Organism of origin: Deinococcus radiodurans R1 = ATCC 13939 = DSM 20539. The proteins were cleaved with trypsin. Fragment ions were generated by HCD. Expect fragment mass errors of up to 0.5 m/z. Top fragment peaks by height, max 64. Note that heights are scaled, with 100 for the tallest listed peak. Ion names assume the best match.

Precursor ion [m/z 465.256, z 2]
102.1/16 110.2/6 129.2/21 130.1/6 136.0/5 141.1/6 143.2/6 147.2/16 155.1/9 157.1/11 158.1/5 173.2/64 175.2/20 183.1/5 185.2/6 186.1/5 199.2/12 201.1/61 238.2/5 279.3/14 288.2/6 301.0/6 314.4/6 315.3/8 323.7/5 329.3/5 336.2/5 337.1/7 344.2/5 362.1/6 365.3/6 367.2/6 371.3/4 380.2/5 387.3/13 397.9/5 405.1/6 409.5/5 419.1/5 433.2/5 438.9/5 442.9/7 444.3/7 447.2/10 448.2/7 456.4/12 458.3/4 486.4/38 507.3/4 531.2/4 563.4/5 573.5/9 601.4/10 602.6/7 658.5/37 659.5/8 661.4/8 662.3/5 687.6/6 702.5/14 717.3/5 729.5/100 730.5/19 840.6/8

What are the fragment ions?
y(1) 175.2; y(3) 387.3; y(4) 486.4; y(5) 601.4; y(6) 658.5; y(7) 729.5; y(7)^2+ 365.3; b(2) 201.1; b(4) 329.3; b(5) 444.3; y(1)-H2O 157.1; y(8)-H2O 840.6; b(2)-H2O 183.1; a(2) 173.2; p-H2O^2+ 456.4; y(6) 13C 659.5; y(7) 13C 730.5

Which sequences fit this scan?
AEAGDVLVR
Posterior probability: 0.99